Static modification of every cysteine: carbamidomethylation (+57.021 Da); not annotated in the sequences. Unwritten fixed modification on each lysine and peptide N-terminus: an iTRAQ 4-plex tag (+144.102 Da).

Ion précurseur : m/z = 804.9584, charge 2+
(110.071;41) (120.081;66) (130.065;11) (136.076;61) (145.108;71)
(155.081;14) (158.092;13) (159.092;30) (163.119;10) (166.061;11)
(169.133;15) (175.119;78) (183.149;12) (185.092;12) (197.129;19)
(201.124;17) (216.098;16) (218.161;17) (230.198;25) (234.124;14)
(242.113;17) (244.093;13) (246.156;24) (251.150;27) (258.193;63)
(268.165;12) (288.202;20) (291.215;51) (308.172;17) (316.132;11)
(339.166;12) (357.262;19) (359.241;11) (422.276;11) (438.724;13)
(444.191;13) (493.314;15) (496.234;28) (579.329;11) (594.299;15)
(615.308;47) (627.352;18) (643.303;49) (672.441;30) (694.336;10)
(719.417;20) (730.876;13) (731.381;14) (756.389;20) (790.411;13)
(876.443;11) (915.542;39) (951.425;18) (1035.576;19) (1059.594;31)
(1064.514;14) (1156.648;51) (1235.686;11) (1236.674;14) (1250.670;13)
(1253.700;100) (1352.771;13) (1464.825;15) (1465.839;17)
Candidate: TLSQFTDALVTIR, 99%
Molecular formula: C69[13C]3H121N18[15N]O22
Intensity explained: 23%
Backbone bonds with an ion: 6 of 12
Protein match: [Pyruvate dehydrogenase (acetyl-transferring)] kinase isozyme 2, mitochondrial (Pdk2, Q9JK42)
Residues: 108-120
Protein's organism: Mus musculus
Measured neutral mass: 1607.902 Da
Assigned peaks: 120.081 immonium F, 145.108 intact tag, 158.092 y1-NH3, 175.119 y1, 218.161 a1, 246.156 b1, 288.202 y2, 359.241 b2, 672.441 y6, 1035.576 y9, 1250.670 y11

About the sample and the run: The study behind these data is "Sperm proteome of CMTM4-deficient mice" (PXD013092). Derived from Mus musculus. Experimental condition: material: sperm; itraq mix: Cmtm4 knockout and wild type. Peptides were produced with trypsin as the protease. These spectra were measured on Q Exactive.